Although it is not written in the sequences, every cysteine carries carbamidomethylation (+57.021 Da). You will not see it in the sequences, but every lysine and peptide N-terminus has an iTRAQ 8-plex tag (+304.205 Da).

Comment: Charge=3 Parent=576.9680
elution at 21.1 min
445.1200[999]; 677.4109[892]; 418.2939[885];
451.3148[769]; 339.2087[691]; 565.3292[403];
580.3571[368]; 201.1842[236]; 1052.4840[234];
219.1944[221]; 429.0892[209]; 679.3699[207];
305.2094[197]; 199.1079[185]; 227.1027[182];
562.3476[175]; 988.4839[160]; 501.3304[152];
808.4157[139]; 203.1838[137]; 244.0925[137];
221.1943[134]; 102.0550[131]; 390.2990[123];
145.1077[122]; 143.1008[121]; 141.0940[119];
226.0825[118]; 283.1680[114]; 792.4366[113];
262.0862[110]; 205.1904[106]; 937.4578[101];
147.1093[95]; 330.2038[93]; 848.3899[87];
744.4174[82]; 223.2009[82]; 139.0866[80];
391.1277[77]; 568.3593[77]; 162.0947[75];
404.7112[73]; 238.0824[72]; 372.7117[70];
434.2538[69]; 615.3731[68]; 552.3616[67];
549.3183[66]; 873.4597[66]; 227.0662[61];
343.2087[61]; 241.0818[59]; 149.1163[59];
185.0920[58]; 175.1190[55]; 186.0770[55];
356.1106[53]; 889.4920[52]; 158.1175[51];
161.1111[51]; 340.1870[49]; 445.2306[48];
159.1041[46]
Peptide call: IM[Oxidation]NEEDPEK
Est. probability: 0.99
Modifications: oxidation on M2; Formula: C59[13C]14H121N17[15N]2O26S; Error: -2.3 ppm; Bond coverage: 8 of 8; Measured neutral mass: 1727.882 Da; Residues the ladder does not order: none
Identified fragments:
ion	m/z
imm(E)	102.0550
PE-CO internal	199.1079
NE-H2O internal	226.0825
PE internal	227.1027
NE internal	244.0925
M[Oxidation]N internal	262.0862
whole tag	305.2094
y3-H2O^2	330.2038
y3^2	339.2087
a1	390.2990
M[Oxidation]NE internal	391.1277
b1	418.2939
y1	451.3148
b2-CH4SO	501.3304
y2-H2O	562.3476
b2	565.3292
y2	580.3571
b3-CH4SO	615.3731
y3	677.4109
b3	679.3699
b4-CH4SO	744.4174
y4	792.4366
b4	808.4157
b5-CH4SO	873.4597
b5	937.4578
b6-CH4SO	988.4839
b6	1052.4840

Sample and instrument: The biological material was derived from Rattus rattus. The sample: material: INS-1E insulinoma cells; strain: INS-1E. Proteolytic enzyme: trypsin. Peptides were fragmented with HCD and the spectra were recorded on LTQ Orbitrap Velos.